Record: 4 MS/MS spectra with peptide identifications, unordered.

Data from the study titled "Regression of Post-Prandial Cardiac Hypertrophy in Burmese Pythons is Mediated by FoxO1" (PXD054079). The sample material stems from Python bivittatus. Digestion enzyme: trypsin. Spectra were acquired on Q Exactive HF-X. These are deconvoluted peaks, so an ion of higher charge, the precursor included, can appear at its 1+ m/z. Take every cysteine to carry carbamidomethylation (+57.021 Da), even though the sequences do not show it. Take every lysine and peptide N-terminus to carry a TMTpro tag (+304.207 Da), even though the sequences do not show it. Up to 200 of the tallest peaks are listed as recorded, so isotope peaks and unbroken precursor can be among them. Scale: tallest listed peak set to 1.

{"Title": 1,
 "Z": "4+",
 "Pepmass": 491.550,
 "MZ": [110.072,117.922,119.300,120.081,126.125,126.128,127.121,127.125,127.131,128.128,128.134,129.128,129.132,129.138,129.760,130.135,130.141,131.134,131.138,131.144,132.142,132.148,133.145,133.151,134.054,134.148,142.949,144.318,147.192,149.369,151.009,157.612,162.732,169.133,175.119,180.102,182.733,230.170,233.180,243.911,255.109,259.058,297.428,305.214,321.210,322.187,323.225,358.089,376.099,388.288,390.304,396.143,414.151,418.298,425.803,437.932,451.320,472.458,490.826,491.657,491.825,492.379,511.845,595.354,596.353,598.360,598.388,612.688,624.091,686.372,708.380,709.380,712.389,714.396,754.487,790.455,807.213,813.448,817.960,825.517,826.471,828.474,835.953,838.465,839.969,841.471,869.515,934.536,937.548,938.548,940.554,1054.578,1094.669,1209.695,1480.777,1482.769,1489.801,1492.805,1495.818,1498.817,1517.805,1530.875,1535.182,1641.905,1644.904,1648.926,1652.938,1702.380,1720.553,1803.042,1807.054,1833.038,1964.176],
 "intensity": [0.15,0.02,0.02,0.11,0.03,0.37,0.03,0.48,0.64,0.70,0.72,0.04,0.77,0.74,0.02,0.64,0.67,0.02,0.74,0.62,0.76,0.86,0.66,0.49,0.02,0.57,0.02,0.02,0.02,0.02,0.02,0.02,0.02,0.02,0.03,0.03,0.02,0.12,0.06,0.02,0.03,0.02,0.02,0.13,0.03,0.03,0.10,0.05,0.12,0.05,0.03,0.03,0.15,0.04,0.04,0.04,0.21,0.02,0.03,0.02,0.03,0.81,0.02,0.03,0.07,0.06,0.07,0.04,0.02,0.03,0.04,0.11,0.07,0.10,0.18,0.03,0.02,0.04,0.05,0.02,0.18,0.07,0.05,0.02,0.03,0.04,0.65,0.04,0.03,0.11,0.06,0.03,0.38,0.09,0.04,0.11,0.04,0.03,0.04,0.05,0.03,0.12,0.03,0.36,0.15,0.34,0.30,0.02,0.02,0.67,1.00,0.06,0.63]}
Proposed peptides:
1. LKEDDRFK - very strong
Fragment annotation:
451.320 → y(1)
598.388 → y(2)
754.487 → y(3)
869.515 → y(4)
418.298 → b(1)
425.803 → b(2)(2+)
1094.669 → b(4)
1209.695 → b(5)
390.304 → a(1)
120.081 → imm. F
305.214 → whole tag
126.125 → reporter ion
126.128 → reporter ion
127.121 → reporter ion
127.125 → reporter ion
127.131 → reporter ion
128.128 → reporter ion
128.134 → reporter ion
129.128 → reporter ion
129.132 → reporter ion
129.138 → reporter ion
130.135 → reporter ion
130.141 → reporter ion
131.134 → reporter ion
131.138 → reporter ion
131.144 → reporter ion
132.142 → reporter ion
132.148 → reporter ion
133.145 → reporter ion
133.151 → reporter ion
134.148 → reporter ion

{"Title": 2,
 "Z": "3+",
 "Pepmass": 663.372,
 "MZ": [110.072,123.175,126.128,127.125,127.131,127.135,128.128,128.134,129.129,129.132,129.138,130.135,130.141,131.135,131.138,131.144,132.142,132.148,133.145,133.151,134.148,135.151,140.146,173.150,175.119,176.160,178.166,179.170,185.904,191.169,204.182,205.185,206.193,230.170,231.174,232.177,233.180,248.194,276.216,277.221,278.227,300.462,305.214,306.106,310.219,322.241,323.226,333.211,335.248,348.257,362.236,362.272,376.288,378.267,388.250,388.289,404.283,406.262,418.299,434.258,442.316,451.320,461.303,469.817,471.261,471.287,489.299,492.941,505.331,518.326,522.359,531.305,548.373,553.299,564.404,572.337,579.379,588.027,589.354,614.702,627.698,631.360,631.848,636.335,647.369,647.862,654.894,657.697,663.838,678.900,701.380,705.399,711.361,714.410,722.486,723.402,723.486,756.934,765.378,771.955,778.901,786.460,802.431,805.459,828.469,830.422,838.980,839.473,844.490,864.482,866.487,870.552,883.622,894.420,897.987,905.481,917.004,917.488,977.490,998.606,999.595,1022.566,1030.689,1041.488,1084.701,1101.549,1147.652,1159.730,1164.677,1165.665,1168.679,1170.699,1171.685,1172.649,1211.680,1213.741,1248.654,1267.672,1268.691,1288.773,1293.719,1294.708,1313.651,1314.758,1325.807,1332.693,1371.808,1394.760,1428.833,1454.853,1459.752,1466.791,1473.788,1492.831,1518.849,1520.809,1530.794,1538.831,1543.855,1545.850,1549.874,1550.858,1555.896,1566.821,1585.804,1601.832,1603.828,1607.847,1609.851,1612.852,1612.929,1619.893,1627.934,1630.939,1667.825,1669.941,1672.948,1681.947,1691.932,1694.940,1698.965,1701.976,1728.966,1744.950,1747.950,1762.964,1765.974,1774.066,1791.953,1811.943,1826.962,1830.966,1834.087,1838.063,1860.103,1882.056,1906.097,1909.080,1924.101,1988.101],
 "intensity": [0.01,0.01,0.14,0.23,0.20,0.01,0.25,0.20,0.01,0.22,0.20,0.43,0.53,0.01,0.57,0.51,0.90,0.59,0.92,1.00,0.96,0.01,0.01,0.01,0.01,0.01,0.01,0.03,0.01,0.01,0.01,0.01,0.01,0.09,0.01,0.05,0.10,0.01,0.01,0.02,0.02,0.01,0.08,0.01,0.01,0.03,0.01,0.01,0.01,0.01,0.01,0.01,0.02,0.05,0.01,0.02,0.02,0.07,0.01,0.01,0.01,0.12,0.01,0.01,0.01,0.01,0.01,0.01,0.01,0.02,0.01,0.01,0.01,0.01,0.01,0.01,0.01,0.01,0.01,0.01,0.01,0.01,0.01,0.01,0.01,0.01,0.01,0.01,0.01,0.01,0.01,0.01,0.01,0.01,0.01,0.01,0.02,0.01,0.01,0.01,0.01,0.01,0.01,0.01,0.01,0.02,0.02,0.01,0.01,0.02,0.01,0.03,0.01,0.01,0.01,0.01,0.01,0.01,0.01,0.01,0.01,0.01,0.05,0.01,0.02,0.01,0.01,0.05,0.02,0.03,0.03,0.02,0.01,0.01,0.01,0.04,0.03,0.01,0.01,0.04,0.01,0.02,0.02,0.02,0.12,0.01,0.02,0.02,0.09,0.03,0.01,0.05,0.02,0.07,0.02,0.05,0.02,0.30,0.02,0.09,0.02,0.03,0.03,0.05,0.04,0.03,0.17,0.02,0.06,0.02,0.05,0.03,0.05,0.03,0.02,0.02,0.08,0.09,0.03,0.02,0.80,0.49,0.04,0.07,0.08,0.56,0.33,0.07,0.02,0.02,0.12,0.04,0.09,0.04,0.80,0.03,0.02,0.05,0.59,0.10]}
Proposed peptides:
1. TM[+15.9949]M[+15.9949]EEFKK - strong
Fragment annotation:
451.320 → y(1)
883.622 → y(2)
442.316 → y(2)(2+)
1030.689 → y(3)
1159.730 → y(4)
1288.773 → y(5)
406.262 → b(1)
553.299 → b(2)
1371.808 → y(6)-CH4SO
1518.849 → y(7)-CH4SO
489.299 → b(2)-CH4SO
636.335 → b(3)-CH4SO
765.378 → b(4)-CH4SO
894.420 → b(5)-CH4SO
1041.488 → b(6)-CH4SO
1473.788 → b(7)-CH4SO
378.267 → a(1)
657.697 → precursor-NH3(3+)
1988.101 → precursor
305.214 → whole tag
126.128 → reporter ion
127.125 → reporter ion
127.131 → reporter ion
127.135 → reporter ion
128.128 → reporter ion
128.134 → reporter ion
129.129 → reporter ion
129.132 → reporter ion
129.138 → reporter ion
130.135 → reporter ion
130.141 → reporter ion
131.135 → reporter ion
131.138 → reporter ion
131.144 → reporter ion
132.142 → reporter ion
132.148 → reporter ion
133.145 → reporter ion
133.151 → reporter ion
134.148 → reporter ion
135.151 → reporter ion

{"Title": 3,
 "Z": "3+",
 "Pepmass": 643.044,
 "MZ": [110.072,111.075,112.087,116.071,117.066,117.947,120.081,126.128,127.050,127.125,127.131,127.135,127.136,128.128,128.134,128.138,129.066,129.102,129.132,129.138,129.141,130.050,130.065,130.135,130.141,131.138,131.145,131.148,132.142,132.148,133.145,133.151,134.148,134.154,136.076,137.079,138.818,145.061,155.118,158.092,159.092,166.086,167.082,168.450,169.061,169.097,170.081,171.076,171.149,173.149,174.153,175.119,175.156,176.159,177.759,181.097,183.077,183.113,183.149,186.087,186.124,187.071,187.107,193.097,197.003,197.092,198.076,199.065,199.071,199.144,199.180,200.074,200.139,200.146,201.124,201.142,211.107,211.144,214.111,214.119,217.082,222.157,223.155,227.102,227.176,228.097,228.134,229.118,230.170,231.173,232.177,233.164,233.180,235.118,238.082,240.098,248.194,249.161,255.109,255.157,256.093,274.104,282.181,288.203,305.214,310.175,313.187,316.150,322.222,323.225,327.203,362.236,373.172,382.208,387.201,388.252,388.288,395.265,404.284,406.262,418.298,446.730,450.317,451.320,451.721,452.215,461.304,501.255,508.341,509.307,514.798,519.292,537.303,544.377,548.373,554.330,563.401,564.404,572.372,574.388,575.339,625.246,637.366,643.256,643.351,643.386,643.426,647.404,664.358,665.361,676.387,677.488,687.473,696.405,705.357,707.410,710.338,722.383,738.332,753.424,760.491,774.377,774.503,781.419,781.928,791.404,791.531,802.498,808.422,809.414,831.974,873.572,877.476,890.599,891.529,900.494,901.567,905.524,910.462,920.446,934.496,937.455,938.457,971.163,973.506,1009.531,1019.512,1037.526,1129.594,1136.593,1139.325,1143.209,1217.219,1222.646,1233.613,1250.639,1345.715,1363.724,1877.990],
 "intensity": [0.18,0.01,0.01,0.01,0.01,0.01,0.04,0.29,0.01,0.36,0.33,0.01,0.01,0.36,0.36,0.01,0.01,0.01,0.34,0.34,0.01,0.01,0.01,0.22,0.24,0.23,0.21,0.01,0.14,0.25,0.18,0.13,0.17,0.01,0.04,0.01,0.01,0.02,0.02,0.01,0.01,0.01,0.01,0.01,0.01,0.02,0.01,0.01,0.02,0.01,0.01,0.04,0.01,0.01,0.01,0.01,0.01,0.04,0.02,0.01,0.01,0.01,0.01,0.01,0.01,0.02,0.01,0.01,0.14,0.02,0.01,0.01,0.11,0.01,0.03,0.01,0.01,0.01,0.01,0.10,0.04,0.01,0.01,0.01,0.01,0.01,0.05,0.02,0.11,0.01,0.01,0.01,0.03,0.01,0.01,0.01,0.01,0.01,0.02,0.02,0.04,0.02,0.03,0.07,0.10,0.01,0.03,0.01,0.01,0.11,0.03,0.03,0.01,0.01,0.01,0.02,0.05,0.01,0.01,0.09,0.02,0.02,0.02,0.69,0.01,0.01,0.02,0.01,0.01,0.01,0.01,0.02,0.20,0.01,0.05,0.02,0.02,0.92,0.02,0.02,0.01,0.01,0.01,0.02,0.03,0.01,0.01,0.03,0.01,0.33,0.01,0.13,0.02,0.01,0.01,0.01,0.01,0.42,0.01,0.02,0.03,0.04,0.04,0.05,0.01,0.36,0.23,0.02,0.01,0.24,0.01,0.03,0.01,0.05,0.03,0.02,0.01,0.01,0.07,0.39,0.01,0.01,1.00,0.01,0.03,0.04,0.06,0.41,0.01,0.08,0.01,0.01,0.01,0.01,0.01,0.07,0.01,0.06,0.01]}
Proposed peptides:
1. TMQGSEVVNILK - very strong
Fragment annotation:
451.320 → y(1)
564.404 → y(2)
677.488 → y(3)
791.531 → y(4)
890.599 → y(5)
406.262 → b(1)
537.303 → b(2)
665.361 → b(3)
722.383 → b(4)
809.414 → b(5)
938.457 → b(6)
1037.526 → b(7)
1136.593 → b(8)
1250.639 → b(9)
1363.724 → b(10)
774.503 → y(4)-NH3
873.572 → y(5)-NH3
519.292 → b(2)-H2O
705.357 → b(4)-NH3
791.404 → b(5)-H2O
920.446 → b(6)-H2O
1019.512 → b(7)-H2O
1233.613 → b(9)-NH3
1345.715 → b(10)-H2O
509.307 → a(2)
781.419 → a(5)
910.462 → a(6)
1009.531 → a(7)
1222.646 → a(9)
637.366 → precursor-NH3(3+)
117.066 → internal GS-CO
127.050 → internal GS-H2O
145.061 → internal GS
158.092 → internal QG-CO
171.149 → internal VV-CO
186.087 → internal QG
186.124 → internal VN-CO
199.071 → internal SE-H2O
199.144 → internal VV
199.180 → internal IL-CO
200.139 → internal NI-CO
201.124 → internal EV-CO
211.107 → internal EV-H2O
214.119 → internal VN
217.082 → internal SE
227.176 → internal IL
228.134 → internal NI
229.118 → internal EV
256.093 → internal GSE-H2O
274.104 → internal GSE
313.187 → internal VVN
316.150 → internal SEV
327.203 → internal VNI
373.172 → internal GSEV
305.214 → whole tag
126.128 → reporter ion
127.125 → reporter ion
127.131 → reporter ion
127.135 → reporter ion
127.136 → reporter ion
128.128 → reporter ion
128.134 → reporter ion
128.138 → reporter ion
129.132 → reporter ion
129.138 → reporter ion
129.141 → reporter ion
130.135 → reporter ion
130.141 → reporter ion
131.138 → reporter ion
131.145 → reporter ion
131.148 → reporter ion
132.142 → reporter ion
132.148 → reporter ion
133.145 → reporter ion
133.151 → reporter ion
134.148 → reporter ion
134.154 → reporter ion
200.074 → internal SE-H2O+i
201.142 → internal NI-CO+i

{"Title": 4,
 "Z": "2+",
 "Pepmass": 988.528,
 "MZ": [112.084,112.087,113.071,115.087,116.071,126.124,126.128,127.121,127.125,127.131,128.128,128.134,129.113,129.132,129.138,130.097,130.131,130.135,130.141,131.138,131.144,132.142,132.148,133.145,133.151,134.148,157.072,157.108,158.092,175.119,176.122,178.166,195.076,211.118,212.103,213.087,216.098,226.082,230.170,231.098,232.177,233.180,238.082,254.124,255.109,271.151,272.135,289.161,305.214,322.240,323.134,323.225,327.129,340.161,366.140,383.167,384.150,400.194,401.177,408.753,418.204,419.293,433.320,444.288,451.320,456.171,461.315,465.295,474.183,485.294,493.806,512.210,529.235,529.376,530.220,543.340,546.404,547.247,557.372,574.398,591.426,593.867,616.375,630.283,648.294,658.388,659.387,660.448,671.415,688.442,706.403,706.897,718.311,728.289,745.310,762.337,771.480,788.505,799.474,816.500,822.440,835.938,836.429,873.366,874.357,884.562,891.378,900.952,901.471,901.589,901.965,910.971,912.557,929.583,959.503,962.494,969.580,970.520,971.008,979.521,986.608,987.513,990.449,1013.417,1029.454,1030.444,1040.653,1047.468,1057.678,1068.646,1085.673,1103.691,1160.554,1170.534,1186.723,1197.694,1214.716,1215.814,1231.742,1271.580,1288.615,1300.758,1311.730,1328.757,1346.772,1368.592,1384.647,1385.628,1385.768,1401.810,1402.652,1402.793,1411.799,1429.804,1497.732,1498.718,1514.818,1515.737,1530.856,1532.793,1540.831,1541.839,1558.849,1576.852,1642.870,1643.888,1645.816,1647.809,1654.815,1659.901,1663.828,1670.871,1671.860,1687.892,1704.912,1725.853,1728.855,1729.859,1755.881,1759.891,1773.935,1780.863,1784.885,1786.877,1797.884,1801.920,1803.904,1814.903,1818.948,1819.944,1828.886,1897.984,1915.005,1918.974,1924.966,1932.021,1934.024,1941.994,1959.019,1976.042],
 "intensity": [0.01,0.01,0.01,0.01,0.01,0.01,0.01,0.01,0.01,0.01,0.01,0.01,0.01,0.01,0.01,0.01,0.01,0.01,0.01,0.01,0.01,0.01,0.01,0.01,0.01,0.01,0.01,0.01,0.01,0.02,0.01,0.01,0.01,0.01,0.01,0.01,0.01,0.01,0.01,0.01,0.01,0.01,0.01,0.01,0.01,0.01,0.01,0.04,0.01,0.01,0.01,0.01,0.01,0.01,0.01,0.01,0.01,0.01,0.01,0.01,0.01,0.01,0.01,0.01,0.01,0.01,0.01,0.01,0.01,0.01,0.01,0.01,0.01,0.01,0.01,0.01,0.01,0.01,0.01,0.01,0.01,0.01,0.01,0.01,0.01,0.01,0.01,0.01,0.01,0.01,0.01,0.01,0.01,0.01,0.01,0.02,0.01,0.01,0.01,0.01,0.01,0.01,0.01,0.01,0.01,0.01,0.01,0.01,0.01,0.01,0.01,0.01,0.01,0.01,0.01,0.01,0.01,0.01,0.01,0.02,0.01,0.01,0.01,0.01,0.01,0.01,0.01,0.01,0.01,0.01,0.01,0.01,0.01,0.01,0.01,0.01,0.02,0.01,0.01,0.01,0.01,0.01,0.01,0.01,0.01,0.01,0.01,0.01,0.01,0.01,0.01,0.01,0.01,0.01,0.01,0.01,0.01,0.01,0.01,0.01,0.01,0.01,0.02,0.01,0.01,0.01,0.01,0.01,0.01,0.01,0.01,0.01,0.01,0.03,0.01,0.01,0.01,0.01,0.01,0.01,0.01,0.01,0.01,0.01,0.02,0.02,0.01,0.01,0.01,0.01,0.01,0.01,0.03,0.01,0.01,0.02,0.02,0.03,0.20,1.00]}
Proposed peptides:
1. RLNQIGVENTEENR - strong
Fragment annotation:
175.119 → y(1)
289.161 → y(2)
418.204 → y(3)
547.247 → y(4)
648.294 → y(5)
762.337 → y(6)
891.378 → y(7)
990.449 → y(8)
1047.468 → y(9)
1160.554 → y(10)
1288.615 → y(11)
1402.652 → y(12)
1515.737 → y(13)
461.315 → b(1)
574.398 → b(2)
688.442 → b(3)
816.500 → b(4)
929.583 → b(5)
986.608 → b(6)
1085.673 → b(7)
543.340 → b(7)(2+)
1214.716 → b(8)
1328.757 → b(9)
1429.804 → b(10)
1558.849 → b(11)
1687.892 → b(12)
1801.920 → b(13)
901.471 → b(13)(2+)
157.108 → y(1)-H2O
158.092 → y(1)-NH3
271.151 → y(2)-H2O
272.135 → y(2)-NH3
400.194 → y(3)-H2O
401.177 → y(3)-NH3
529.235 → y(4)-H2O
530.220 → y(4)-NH3
630.283 → y(5)-H2O
745.310 → y(6)-NH3
873.366 → y(7)-H2O
874.357 → y(7)-NH3
1029.454 → y(9)-H2O
1030.444 → y(9)-NH3
1271.580 → y(11)-NH3
1384.647 → y(12)-H2O
1385.628 → y(12)-NH3
1497.732 → y(13)-H2O
1498.718 → y(13)-NH3
557.372 → b(2)-NH3
671.415 → b(3)-NH3
799.474 → b(4)-NH3
912.557 → b(5)-NH3
969.580 → b(6)-NH3
1068.646 → b(7)-NH3
1197.694 → b(8)-NH3
1311.730 → b(9)-NH3
1411.799 → b(10)-H2O
706.403 → b(10)-H2O(2+)
706.897 → b(10)-NH3(2+)
1540.831 → b(11)-H2O
1670.871 → b(12)-NH3
835.938 → b(12)-NH3(2+)
433.320 → a(1)
546.404 → a(2)
660.448 → a(3)
788.505 → a(4)
901.589 → a(5)
1057.678 → a(7)
1186.723 → a(8)
1300.758 → a(9)
1401.810 → a(10)
1530.856 → a(11)
1659.901 → a(12)
1773.935 → a(13)
979.521 → precursor-H2O(2+)
1976.042 → precursor
112.087 → imm. R-NH3
129.113 → imm. R
305.214 → whole tag
126.124 → reporter ion
126.128 → reporter ion
127.121 → reporter ion
127.125 → reporter ion
127.131 → reporter ion
128.128 → reporter ion
128.134 → reporter ion
129.132 → reporter ion
129.138 → reporter ion
130.131 → reporter ion
130.135 → reporter ion
130.141 → reporter ion
131.138 → reporter ion
131.144 → reporter ion
132.142 → reporter ion
132.148 → reporter ion
133.145 → reporter ion
133.151 → reporter ion
134.148 → reporter ion
176.122 → y(1)+i
901.965 → b(13)(2+)+i
1541.839 → b(11)-H2O+i
1671.860 → b(12)-NH3+i